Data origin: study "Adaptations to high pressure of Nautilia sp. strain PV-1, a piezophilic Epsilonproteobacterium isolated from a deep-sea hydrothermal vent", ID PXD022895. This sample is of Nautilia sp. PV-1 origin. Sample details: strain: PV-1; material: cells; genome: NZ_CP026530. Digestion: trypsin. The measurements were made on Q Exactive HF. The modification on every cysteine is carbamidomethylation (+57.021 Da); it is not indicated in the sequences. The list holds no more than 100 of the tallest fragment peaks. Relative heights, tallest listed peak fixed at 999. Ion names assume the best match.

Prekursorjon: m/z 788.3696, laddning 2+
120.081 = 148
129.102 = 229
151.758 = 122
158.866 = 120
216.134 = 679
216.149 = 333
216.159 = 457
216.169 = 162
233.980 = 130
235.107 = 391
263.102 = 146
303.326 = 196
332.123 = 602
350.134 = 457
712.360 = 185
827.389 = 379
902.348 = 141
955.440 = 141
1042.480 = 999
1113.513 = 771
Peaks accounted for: y6 712.360, y7 827.389, y8 955.440, y9 1042.480, y10 1113.513, b2 263.102, b3 350.134, b3-H2O 332.123, a2 235.107, imm(F) 120.081
Proposed peptide: DFSLASQDSSSYLR 99%
Calculated monoisotopic mass: 1574.7213 Da
Bond coverage: 7 of 13
Observed mass: 1574.725 Da
Order not fixed by the main ion series: D1-F2, S9-R14